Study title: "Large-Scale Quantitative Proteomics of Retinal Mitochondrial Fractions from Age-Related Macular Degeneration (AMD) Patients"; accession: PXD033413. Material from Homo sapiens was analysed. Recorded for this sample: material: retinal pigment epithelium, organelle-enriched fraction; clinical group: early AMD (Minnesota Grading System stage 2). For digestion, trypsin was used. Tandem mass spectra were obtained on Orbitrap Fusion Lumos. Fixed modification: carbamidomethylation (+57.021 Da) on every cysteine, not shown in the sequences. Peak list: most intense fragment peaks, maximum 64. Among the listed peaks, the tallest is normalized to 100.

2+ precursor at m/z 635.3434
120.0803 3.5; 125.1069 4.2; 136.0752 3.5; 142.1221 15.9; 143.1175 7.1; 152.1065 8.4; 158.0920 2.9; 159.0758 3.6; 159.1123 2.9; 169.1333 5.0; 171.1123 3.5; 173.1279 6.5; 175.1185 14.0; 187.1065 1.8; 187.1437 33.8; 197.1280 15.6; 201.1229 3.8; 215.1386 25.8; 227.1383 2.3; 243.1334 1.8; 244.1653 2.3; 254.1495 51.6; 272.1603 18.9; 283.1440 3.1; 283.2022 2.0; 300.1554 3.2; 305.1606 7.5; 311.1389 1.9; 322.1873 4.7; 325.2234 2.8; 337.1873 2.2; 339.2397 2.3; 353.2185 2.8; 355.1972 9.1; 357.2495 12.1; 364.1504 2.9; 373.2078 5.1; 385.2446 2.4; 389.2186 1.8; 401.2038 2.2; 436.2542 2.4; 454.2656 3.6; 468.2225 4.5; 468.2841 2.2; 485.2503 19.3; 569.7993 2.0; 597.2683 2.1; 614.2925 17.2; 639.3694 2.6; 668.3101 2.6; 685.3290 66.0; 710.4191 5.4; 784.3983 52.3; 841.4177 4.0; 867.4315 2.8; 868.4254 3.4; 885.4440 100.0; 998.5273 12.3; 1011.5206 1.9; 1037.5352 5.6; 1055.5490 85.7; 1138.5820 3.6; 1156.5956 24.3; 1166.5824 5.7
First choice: LTGLTVAEYFR - high
Molecular formula: C59H92N14O17 | Calculated mass: 1268.6765 Da | Mass error: -3.3 ppm | Cleavages seen: 10 of 10 | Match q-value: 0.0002 | Protein's organism: Homo sapiens | Stretches of unproven order: none
Assigned peaks: y1 (175.1185) | y2 (322.1873) | y3 (485.2503) | y4 (614.2925) | y5 (685.3290) | y6 (784.3983) | y7 (885.4440) | y8 (998.5273) | y9 (1055.5490) | y10 (1156.5956) | b2 (215.1386) | b3 (272.1603) | b4 (385.2446) | y1-NH3 (158.0920) | y2-NH3 (305.1606) | y3-NH3 (468.2225) | y4-NH3 (597.2683) | y7-H2O (867.4315) | y7-NH3 (868.4254) | y9-H2O (1037.5352) | y10-H2O (1138.5820) | y10-H2O(2+) (569.7993) | b2-H2O (197.1280) | b3-H2O (254.1495) | b5-H2O (468.2841) | a2 (187.1437) | a3 (244.1653) | a4 (357.2495) | internal GL-CO (143.1175) | internal TG (159.0758) | internal GL (171.1123) | internal TV-CO (173.1279) | internal TV (201.1229) | internal YF-CO (283.1440) | internal VAE (300.1554) | internal YF (311.1389) | internal AEY (364.1504) | internal TGLT (373.2078) | internal TVAE (401.2038) | imm F (120.0803) | imm Y (136.0752)